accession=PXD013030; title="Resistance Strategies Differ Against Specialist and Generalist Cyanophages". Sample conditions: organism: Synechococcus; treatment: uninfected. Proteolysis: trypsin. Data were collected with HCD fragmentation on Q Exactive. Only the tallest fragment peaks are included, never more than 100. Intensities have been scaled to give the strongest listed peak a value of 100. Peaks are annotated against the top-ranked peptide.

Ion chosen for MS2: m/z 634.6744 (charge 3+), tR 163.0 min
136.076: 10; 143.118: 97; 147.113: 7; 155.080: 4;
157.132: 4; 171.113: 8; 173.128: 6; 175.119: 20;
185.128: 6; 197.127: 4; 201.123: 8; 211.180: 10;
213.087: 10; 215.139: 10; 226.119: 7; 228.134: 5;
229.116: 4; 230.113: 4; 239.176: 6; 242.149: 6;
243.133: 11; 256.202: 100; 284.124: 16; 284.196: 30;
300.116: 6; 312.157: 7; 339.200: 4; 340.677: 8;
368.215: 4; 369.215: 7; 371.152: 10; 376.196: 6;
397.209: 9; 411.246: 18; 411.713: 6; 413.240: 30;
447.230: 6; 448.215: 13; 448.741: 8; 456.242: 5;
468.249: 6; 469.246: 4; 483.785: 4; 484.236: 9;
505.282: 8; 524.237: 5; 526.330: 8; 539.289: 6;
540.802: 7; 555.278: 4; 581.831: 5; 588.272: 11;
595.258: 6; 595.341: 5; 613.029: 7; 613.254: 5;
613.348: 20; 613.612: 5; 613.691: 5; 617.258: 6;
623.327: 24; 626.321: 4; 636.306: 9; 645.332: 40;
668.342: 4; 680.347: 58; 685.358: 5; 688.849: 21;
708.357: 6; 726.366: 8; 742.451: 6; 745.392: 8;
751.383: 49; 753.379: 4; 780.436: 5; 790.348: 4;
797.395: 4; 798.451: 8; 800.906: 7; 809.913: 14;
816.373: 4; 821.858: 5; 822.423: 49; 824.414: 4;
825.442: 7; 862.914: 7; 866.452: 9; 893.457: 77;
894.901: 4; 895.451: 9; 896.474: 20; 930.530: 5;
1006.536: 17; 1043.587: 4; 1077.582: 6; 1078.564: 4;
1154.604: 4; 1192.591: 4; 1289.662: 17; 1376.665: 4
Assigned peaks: {"175.119": "y1 +R", "411.246": "y3 +HV", "623.327": "y5 +PD", "680.347": "y6 +G", "340.677": "y6 2+", "751.383": "y7 +A", "376.196": "y7 2+", "822.423": "y8 +A", "411.713": "y8 2+", "893.457": "y9 +A", "447.230": "y9 2+", "1006.536": "y10 +I", "1077.582": "y11 +A", "539.289": "y11 2+", "1192.591": "y12 +D", "1289.662": "y13 +P", "645.332": "y13 2+", "688.849": "y14 2+ +S", "745.392": "y15 2+ +L", "809.913": "y16 2+ +E", "866.452": "y17 2+ +L", "171.113": "b1 +[+57.0215]-L", "284.196": "b2 +L", "413.240": "b3 +E", "526.330": "b4 +L", "613.348": "b5 +S", "825.442": "b7 +PD", "896.474": "b8 +A", "800.906": "y16-H2O 2+", "595.341": "b5-H2O", "143.118": "a1", "256.202": "a2", "155.080": "internal GP", "157.132": "internal AI-CO", "173.128": "internal LS-CO", "185.128": "internal AI", "201.123": "internal LS", "213.087": "internal PD", "215.139": "internal LE-CO", "226.119": "internal AGP", "243.133": "internal LE", "284.124": "internal PDA", "300.116": "internal SPD", "397.209": "internal PDAI"}
Sequence: [+57.0215]-LLELSPDAIAAAGPDHVR (0.75); or another sequence or form (0.25)
Precursor neutral mass: 1901.001 Da